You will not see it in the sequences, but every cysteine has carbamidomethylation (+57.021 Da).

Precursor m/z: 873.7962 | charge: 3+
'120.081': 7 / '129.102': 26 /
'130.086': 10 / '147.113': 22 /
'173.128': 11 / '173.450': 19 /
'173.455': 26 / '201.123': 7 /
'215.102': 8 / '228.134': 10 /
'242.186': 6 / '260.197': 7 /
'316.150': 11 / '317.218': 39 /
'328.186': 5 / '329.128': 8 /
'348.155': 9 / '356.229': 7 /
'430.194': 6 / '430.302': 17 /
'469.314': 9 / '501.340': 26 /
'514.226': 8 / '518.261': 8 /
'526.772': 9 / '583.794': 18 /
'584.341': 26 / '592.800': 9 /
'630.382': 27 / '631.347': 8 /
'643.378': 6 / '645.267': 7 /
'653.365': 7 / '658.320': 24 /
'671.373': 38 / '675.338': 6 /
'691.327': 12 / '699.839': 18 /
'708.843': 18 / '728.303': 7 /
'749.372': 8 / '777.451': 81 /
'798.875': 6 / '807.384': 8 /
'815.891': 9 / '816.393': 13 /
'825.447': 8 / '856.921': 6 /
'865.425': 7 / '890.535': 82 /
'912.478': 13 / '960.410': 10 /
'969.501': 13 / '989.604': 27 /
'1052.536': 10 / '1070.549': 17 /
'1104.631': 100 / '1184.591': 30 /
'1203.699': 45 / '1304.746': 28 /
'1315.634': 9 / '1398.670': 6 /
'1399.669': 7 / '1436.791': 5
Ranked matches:
1) KLNLDSPGSGTNMTVDVIFEALGIK (99%)
Modifications: none
Bond coverage: 22 of 24
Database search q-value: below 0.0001
Species: Sulfurospirillum multivorans
Observed mass: 2618.367 Da
Residues whose order the peaks leave open: K1-L2, P7-G8
Assigned peaks: 120.081 [imm(F)], 129.102 [y1-H2O], 130.086 [y1-NH3], 147.113 [y1], 173.128 [int(TV-CO)], 201.123 [int(TV)], 215.102 [int(VD)], 228.134 [int(LN)], 242.186 [b2], 260.197 [y2], 316.150 [int(LDS)], 317.218 [y3], 328.186 [int(DVI)], 348.155 [int(FEA)], 356.229 [b3], 430.194 [int(NLDS)], 430.302 [y4], 469.314 [b4], 501.340 [y5], 514.226 [int(PGSGTN)], 526.772 [b11-H2O++], 583.794 [b12-H2O++], 584.341 [b5], 592.800 [b12++], 630.382 [y6], 643.378 [a6], 653.365 [b6-H2O], 658.320 [b13++], 671.373 [b6], 699.839 [b14-H2O++], 708.843 [b14++], 749.372 [b15-H2O++], 777.451 [y7], 807.384 [b16-NH3++], 815.891 [b16++], 816.393 [b16++ iso1], 825.447 [b8], 865.425 [b17++], 890.535 [y8], 912.478 [b9], 969.501 [b10], 989.604 [y9], 1052.536 [b11-H2O], 1070.549 [b11], 1104.631 [y10], 1184.591 [b12], 1203.699 [y11], 1304.746 [y12], 1315.634 [b13], 1398.670 [b14-H2O], 1399.669 [b14-H2O iso1]

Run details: The study's record names Sulfurospirillum multivorans and Sulfurospirillum cavolei NBRC 109482. Sample details: material: cells; extract: crude extract, short SDS gel cleanup. The peptides come from proteins digested with trypsin. Peptides were fragmented with HCD and the spectra were recorded on Orbitrap Fusion.